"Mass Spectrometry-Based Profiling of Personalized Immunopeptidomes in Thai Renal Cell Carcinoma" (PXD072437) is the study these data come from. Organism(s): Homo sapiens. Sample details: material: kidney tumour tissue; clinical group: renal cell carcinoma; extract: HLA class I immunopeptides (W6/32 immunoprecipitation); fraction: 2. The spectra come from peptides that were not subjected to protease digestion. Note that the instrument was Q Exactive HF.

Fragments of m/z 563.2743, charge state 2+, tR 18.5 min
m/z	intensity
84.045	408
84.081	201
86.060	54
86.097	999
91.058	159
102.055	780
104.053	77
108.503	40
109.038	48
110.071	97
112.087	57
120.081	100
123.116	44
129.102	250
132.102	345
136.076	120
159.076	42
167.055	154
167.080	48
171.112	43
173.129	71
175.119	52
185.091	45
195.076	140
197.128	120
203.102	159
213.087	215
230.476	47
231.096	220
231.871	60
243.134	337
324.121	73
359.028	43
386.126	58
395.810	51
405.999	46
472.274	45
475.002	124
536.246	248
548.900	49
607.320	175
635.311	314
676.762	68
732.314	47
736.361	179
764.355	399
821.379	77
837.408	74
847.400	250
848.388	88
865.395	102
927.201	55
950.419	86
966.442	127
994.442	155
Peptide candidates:
- RESYVETEL [98%]
Chemical formula: C48H76N12O19; Calculated monoisotopic mass: 1124.5350 Da; Matched intensity: 61%; Bonds covered: 5 of 8; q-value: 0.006; From protein: Clathrin heavy chain 1 (CLTC, Q00610); Protein's organism: Homo sapiens; Precursor neutral mass: 1124.534 Da
Matched peaks:
ion	m/z
y1	132.102
b4	536.246
b5	635.311
b6	764.355
b7	865.395
b8	994.442
y2-H2O	243.134
b7-H2O	847.400
b7-NH3	848.388
a5	607.320
a6	736.361
a7	837.408
a8	966.442
imm. E-H2O	84.045
imm. L/I	86.097
imm. E	102.055
imm. R-NH3	112.087
imm. Y	136.076